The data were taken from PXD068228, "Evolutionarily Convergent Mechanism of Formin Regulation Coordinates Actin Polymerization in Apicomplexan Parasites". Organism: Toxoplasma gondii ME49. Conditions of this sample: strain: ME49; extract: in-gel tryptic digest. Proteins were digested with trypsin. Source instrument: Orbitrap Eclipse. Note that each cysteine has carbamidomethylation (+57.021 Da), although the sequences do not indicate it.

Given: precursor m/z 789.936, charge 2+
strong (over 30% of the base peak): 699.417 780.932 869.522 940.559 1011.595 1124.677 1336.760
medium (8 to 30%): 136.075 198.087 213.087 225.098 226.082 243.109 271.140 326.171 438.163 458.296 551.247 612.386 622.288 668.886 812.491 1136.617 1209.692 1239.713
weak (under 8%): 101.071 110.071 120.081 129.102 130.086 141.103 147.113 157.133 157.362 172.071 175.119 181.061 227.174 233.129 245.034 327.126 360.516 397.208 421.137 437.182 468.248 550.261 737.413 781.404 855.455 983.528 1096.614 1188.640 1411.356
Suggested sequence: QNPDLAAGLSPLLNR [confident]
PTMs: none
Molecular formula: C68H115N21O22
Bond coverage: 9 of 14
Observed mass: 1577.857 Da
Marked peaks:
1336.760,y13+
940.559,y9+
869.522,y8+
1011.595,y10+
780.932,parent-H2O++
699.417,y6+
1124.677,y11+
438.163,b4-NH3+
612.386,y5+
213.087,int PD
551.247,b5-NH3+
668.886,y13++
225.098,b2-H2O+
326.171,int PDL
243.109,b2+
226.082,b2-NH3+
1239.713,y12+
622.288,b6-NH3+
175.119,y1+
397.208,int PDLA
101.071,a1+
437.182,b4-H2O+
550.261,b5-H2O+
468.248,int PDLAA
227.174,int LL